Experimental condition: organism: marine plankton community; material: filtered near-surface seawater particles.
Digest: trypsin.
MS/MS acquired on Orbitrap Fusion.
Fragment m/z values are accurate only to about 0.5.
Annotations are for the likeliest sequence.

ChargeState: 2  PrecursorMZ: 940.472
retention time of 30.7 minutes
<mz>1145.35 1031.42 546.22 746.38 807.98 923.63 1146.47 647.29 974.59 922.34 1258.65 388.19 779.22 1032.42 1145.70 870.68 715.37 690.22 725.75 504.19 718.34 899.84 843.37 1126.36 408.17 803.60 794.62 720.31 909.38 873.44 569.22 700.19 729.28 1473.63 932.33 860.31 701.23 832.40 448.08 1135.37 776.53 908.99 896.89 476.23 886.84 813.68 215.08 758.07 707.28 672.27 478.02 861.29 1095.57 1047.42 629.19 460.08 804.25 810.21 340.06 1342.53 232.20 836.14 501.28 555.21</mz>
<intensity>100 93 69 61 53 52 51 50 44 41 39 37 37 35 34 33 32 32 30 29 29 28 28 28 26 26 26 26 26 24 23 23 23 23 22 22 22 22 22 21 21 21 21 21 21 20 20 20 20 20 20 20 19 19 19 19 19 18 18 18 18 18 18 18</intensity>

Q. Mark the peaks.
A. 232.20 [y2] | 388.19 [y4] | 546.22 [y6] | 647.29 [y7] | 746.38 [y8] | 860.31 [y9] | 974.59 [y10] | 1031.42 [y11] | 1145.35 [y12] | 1258.65 [y13] | 1473.63 [y15] | 215.08 [y2-NH3] | 843.37 [y9-NH3] | 504.19 [b5-NH3] | 718.34 [b7-NH3] | 832.40 [b8-NH3] | 707.28 [a7] | 1032.42 [y11 iso1]

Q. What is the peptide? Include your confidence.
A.
1) VGSYNTLNGNNVTGTGVGR, 99%

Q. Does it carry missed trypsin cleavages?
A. None were missed.

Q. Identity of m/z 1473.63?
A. The peak at m/z 1473.63 is y15: the last 15 residues (NTLNGNNVTGTGVGR), charge 1+.

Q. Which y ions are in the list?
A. y2, y4, y6, y7, y8, y9, y10, y11, y12, y13 and y15.